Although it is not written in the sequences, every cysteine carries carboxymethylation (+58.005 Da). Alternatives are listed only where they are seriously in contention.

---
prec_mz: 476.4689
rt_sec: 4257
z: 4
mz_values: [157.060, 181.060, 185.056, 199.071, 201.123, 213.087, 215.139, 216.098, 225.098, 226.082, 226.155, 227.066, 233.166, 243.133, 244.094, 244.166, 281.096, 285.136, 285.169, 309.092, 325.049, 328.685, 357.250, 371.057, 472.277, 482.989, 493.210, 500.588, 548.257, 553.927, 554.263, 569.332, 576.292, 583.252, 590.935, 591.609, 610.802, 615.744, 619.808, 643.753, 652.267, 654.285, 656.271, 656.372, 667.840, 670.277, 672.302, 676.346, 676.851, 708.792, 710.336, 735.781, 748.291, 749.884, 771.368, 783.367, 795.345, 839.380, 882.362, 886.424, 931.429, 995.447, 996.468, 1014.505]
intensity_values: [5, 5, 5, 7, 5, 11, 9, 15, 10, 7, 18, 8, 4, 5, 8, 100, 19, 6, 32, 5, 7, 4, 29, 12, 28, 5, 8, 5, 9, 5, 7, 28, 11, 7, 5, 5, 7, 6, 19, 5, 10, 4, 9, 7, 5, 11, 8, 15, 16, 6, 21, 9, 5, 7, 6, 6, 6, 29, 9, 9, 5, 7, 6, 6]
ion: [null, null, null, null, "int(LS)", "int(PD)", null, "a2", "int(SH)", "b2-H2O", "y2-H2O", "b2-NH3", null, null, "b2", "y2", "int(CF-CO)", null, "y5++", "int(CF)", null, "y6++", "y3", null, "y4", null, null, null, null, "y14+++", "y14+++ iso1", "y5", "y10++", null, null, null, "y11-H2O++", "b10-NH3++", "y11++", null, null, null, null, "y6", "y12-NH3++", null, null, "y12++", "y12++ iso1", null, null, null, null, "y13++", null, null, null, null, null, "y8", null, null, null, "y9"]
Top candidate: NECFLSHKDDSPDLPK [high, 99%]
Mods: only the fixed ones | Molecular formula: C81H123N21O30S | Theoretical neutral mass: 1901.8465 Da | Cleavages seen: 12 of 15 | Protein: Albumin (ALB, P02769) | Residues: 123-138 | Protein's organism: Bos taurus | Observed mass: 1901.846 Da

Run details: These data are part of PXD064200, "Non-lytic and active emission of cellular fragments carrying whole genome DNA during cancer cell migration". Material from Mus musculus was analysed. The proteins had been digested by trypsin. What were the spectra measured on? Orbitrap Fusion.